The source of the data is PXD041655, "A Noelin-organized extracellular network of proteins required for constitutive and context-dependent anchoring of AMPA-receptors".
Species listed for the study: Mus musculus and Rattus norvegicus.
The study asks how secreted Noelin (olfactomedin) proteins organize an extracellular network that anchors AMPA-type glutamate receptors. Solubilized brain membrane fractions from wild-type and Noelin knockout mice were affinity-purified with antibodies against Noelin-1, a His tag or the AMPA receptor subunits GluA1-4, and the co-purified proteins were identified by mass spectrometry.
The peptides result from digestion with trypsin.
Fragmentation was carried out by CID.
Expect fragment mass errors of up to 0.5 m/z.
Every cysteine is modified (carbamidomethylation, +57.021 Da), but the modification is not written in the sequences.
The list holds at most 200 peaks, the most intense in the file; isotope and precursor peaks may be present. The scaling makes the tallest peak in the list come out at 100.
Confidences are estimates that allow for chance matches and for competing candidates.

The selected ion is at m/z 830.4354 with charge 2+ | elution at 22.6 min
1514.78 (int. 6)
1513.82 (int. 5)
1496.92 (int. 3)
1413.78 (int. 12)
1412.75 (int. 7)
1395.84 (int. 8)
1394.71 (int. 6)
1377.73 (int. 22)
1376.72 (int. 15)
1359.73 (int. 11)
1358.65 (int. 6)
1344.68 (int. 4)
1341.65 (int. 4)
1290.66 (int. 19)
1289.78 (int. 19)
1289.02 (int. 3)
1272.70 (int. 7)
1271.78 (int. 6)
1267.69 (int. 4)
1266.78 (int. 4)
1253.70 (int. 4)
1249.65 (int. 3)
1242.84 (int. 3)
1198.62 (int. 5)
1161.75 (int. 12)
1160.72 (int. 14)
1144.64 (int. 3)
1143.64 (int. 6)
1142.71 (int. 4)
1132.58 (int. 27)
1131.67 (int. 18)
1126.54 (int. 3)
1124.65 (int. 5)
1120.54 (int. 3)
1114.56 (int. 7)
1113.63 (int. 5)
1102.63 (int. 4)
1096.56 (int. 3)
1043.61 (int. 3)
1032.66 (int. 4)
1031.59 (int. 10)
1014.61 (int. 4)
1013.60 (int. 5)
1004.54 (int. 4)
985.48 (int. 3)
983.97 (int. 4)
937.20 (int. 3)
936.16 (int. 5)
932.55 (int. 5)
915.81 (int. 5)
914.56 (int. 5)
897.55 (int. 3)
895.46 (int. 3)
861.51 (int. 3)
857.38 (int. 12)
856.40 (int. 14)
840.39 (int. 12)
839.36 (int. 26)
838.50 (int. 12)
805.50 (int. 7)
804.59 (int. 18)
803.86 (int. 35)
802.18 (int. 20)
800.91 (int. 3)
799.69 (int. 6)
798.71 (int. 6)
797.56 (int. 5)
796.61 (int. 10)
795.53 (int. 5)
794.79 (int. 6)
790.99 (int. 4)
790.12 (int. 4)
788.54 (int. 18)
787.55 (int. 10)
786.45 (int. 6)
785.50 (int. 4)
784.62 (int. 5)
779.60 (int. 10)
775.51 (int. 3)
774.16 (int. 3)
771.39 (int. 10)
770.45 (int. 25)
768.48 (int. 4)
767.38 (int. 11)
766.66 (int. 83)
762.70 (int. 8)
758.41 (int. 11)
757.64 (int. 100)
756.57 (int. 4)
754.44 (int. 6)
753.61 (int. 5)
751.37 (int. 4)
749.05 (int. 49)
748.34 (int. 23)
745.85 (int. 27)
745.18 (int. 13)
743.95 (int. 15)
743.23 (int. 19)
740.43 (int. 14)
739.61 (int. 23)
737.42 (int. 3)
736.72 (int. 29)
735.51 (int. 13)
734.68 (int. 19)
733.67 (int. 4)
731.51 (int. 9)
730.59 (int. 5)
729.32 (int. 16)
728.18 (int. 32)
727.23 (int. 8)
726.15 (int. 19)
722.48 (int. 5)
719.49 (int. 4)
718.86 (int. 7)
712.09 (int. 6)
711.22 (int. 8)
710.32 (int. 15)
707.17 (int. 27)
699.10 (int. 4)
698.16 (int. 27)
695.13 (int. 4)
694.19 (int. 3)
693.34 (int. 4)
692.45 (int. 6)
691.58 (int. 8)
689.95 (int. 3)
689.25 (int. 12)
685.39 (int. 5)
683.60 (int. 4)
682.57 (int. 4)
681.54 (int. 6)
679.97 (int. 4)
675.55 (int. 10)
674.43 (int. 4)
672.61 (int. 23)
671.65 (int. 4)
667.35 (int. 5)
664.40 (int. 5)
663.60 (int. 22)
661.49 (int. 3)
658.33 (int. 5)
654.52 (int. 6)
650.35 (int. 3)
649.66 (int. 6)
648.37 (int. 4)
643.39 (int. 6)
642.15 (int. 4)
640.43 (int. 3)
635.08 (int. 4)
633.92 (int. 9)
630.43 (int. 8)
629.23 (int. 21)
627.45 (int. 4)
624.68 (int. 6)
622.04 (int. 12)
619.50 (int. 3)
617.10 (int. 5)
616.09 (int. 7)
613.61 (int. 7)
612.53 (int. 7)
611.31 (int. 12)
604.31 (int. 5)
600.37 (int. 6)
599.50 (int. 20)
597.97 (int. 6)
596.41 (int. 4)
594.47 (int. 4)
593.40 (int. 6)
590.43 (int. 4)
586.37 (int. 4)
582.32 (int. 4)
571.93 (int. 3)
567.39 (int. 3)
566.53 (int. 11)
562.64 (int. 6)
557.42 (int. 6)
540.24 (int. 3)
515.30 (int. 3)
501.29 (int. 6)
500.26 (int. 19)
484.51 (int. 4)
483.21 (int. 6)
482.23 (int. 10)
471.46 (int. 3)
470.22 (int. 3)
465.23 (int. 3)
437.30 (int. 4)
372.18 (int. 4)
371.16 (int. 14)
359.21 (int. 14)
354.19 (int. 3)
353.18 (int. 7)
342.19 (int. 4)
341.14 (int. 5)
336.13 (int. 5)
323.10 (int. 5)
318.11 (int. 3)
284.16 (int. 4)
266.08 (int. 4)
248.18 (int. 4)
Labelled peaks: b(13)²⁺ 757.64, y(6) 728.18, y(7)-NH3 839.36, y(5) 629.23, y(13)²⁺ 802.18, b(11) 1289.78, y(4) 500.26, b(11) iso1 1290.66, b(7) 804.59, y(9) 1131.67, y(6) iso1 729.32, y(6)-H2O 710.32, b(12) 1376.72, y(3) 371.16, b(10) 1160.72, y(7) 856.40, b(10) iso1 1161.75, y(7)-NH3 iso1 840.39, y(5)-H2O 611.31, y(9)²⁺ 566.53, b(12)-NH3 1359.73, b(9) 1031.59, y(4)-H2O 482.23, b(7) iso1 805.50, b(7)-H2O 786.45, b(12)-H2O 1358.65, b(6)-H2O 658.33, b(8) 932.55, b(8)-H2O 914.56, b(9)-H2O 1013.60, b(13) 1513.82, y(2) 284.16, a(6) 648.37, y(3) iso1 372.18, b(9) iso1 1032.66
Likeliest peptide: GLETKFKQVEESHK (secure)
Modified residues: none
Calculated mass: 1658.8628 Da
Mass error: -3.9 ppm
Bonds covered: 9 of 13
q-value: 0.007
Source protein: Noelin (Olfm1, O88998)
Residues: 131-144
Neutral mass: 1658.856 Da